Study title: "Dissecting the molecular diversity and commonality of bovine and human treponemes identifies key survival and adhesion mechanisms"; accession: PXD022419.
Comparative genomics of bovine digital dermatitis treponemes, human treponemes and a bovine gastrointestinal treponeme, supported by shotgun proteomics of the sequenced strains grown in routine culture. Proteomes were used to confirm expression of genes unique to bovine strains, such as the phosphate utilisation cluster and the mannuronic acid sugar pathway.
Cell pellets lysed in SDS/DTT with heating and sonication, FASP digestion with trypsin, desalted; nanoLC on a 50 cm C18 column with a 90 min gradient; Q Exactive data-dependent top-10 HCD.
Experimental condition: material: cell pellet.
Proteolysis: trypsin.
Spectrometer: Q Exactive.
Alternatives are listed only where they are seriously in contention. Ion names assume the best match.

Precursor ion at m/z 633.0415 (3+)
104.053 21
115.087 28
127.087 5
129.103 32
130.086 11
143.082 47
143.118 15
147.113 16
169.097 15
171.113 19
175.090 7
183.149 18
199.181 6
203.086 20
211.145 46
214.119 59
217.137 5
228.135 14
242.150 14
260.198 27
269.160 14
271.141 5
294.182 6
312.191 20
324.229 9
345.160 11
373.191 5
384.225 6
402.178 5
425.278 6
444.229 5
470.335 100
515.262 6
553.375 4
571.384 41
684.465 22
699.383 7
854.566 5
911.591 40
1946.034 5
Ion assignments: y1 (147.113); y2 (260.198); y4 (470.335); y5 (571.384); y6 (684.465); y8 (854.566); y9 (911.591); b2 (143.082); b3 (214.119); b4 (345.160); b6 (515.262); b8 (699.383); y1-H2O (129.103); y1-NH3 (130.086); y5-H2O (553.375); a2 (115.087); int IG-CO (143.118); int IG (171.113); int AM-CO (175.090); int PL-CO (183.149); int AM (203.086); int PL (211.145); int GGL (228.135); int GIA (242.150); int GVGG (271.141); int ITP-H2O (294.182); int ITP (312.191); int PLI (324.229); int AMIG (373.191); int LITP (425.278); immonium M (104.053)
Candidate peptides:
* AAAMIGIAMGVGGLITPLIK (0.99)
Modifications: none; Elemental formula: C86H153N21O22S2; Theoretical neutral mass: 1896.0940 Da; Precursor mass error: +4.5 ppm; Matched intensity: 91%; Bonds covered: 12 of 19; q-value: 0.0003; Measured neutral mass: 1896.103 Da; Order not fixed by the main ion series: I5-G6, I7-A8, M9-V11, G13-L14, P17-L18